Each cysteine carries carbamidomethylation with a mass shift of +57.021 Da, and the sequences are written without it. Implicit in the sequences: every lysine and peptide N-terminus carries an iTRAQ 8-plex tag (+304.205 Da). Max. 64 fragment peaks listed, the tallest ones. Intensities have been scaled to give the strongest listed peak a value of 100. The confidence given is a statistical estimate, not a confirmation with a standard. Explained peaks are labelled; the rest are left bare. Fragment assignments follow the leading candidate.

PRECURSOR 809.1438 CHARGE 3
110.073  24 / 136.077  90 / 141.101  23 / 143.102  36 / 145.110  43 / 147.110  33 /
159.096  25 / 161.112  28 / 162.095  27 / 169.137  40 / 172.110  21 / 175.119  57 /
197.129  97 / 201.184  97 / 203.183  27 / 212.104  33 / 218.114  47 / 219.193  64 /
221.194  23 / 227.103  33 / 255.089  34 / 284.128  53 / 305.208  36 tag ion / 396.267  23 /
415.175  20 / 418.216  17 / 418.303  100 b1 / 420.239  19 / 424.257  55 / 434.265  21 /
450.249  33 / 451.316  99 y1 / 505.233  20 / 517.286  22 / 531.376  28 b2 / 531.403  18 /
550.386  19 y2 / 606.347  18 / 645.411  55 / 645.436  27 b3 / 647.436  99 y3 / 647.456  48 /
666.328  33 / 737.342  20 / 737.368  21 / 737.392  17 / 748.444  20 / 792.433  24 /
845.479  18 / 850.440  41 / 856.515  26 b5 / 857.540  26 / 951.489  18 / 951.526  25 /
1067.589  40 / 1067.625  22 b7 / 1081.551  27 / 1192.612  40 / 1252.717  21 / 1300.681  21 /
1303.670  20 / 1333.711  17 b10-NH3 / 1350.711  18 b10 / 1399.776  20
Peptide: LLNPNPNPEGMLAIPVK (almost certain, 99%)
Modifications: only the fixed ones; Chemical formula: C96[13C]14H185N27[15N]2O29S; Mass error: +2.9 ppm; Explained intensity: 22%; Bonds covered: 9 of 16; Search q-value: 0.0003; From protein: BRO1 domain-containing protein (Ahy_A02g009722, A0A445EHW1); Taxon: Arachis hypogaea; Observed mass: 2424.410 Da; Residues whose order the peaks leave open: P4-N5, P6-N7, P8-G10, M11-I14

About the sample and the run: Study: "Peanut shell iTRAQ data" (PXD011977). Organism of origin: Arachis hypogaea. The sample: run type: fraction series; material: shell; extract: high-pH reversed-phase peptide fraction; itraq channels: mixed treatment conditions. The proteins were cleaved with trypsin. Recorded on TripleTOF 5600.